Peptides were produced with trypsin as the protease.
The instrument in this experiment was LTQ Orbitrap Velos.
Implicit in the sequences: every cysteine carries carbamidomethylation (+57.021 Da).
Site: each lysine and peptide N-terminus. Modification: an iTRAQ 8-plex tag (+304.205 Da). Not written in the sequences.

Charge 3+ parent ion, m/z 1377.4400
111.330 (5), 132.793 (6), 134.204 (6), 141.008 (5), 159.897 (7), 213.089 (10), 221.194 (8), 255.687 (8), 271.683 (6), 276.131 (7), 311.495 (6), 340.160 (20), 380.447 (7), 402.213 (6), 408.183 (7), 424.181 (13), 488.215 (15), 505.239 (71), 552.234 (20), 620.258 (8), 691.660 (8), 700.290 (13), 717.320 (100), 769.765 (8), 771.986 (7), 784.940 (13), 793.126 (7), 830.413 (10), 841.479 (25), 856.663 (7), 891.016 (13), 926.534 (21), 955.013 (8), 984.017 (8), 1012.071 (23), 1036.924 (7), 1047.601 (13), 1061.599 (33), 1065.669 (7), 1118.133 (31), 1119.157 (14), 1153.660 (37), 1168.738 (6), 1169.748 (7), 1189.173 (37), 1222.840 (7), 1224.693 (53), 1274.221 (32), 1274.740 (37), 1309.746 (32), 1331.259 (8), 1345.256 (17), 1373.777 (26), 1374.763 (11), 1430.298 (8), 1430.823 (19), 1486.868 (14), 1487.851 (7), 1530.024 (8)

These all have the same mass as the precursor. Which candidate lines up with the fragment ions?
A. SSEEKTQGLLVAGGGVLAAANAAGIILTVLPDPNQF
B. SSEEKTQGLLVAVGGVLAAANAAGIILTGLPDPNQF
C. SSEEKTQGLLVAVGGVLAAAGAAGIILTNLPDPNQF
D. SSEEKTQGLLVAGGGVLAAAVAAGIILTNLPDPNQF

(D)

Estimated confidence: secure, 99%
Explained peaks:
mz,ion
276.131,y2-H2O
340.160,internal-PNQ
408.183,y3
424.181,internal-PDPN
488.215,y4-NH3
505.239,y4
620.258,y5
700.290,y6-NH3
717.320,y6
784.940,b9 2+
830.413,y7
841.479,b10 2+
891.016,b11 2+
926.534,b12 2+
1012.071,b15 2+
1061.599,b16 2+
1118.133,b17 2+
1153.660,b18 2+
1189.173,b19 2+
1224.693,b20 2+
1274.221,b21 2+
1309.746,b22 2+
1345.256,b23 2+
1373.777,b24 2+
1430.298,b25 2+
1486.868,b26 2+